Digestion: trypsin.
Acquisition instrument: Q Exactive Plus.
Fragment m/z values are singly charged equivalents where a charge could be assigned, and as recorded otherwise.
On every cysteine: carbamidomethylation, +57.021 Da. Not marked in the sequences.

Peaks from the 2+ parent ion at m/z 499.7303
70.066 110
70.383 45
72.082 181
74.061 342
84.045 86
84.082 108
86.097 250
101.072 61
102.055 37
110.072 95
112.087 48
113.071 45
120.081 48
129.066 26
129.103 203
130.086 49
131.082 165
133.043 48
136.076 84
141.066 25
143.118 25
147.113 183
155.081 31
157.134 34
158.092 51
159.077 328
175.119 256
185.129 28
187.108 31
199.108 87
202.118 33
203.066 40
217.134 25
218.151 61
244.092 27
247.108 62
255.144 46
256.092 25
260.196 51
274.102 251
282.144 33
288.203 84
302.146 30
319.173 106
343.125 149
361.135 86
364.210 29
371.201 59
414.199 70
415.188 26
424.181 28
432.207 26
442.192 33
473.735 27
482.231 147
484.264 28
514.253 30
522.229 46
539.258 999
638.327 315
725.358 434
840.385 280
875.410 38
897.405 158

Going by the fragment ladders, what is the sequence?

A neutral mass of 997.446 Da follows from the precursor at m/z 499.7303 with charge 2+.

Series: y; read from: C-terminus; start: water plus a proton (19.018):
y1 175.119: +156.101 = R
y3 319.173: +144.054 = perhaps G + S (order unknown)
y4 482.231: +163.058 = Y
y5 539.258: +57.027 = G
y6 638.327: +99.069 = V
y7 725.358: +87.031 = S
y8 840.385: +115.027 = D
y9 897.405: +57.020 = G
Gap between the last y ion and the whole peptide (MH+): 101.05 = T

b series, reading in from the N-terminus, initial value a proton (1.007):
b2 159.077: +158.070 = perhaps A + S, or G + T (order unknown)
b3 274.102: +115.025 = D
b4 361.135: +87.033 = S

From these steps alone: TGDSVGY[144.054]R.

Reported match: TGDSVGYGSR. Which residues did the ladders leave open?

144.054: GS, 144.053 by calculation
Its calculated mass is 997.446 Da, and the precursor gives 997.446.

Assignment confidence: 99%
Annotation:
- 175.119: y_1
- 319.173: y_3
- 482.231: y_4
- 539.258: y_5
- 638.327: y_6
- 725.358: y_7
- 840.385: y_8
- 897.405: y_9
- 159.077: b_2
- 274.102: b_3
- 361.135: b_4
- 158.092: y_1-NH3
- 302.146: y_3-NH3
- 522.229: y_5-NH3
- 141.066: b_2-H2O
- 256.092: b_3-H2O
- 343.125: b_4-H2O
- 442.192: b_5-H2O
- 74.061: a_1
- 131.082: a_2
- 187.108: internal SV
- 203.066: internal DS
- 72.082: immonium V
- 112.087: immonium R-NH3
- 136.076: immonium Y